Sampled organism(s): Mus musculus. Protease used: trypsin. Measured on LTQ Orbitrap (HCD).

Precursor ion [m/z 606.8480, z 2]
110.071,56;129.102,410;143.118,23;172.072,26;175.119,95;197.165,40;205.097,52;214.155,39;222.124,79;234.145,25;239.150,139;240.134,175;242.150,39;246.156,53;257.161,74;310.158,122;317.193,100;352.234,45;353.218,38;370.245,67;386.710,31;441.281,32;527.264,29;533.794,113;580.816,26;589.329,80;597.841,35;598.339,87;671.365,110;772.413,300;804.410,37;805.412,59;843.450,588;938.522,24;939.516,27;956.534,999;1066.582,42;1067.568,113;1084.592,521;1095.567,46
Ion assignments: 175.119 y1 +R; 246.156 y2 +A; 317.193 y3 +A; 671.365 y4 +K(+226.08); 772.413 y5 +T; 386.710 y5++; 843.450 y6 +A; 956.534 y7 +L; 1084.592 y8 +Q; 257.161 b2 +KQ; 370.245 b3 +L; 441.281 b4 +A; 938.522 y7-H2O; 1066.582 y8-H2O; 1067.568 y8-NH3; 533.794 y8-H2O++; 239.150 b2-H2O; 240.134 b2-NH3; 352.234 b3-H2O; 353.218 b3-NH3; 597.841 precursor-H2O++; 598.339 precursor-NH3++; 214.155 internal QL-CO; 242.150 internal QL; 527.264 internal ATK(+226.08)
First choice: KQLATK(+226.08)AAR
Certainty: 90%
Elemental formula: C52H93N17O14S
Monoisotopic mass: 1211.6809 Da
Precursor error: +0.5 ppm
Share of listed intensity explained: 78%
Backbone bonds with an ion: 8 of 8
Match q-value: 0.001
Observed mass: 1211.681 Da
Order not shown by the fragments: none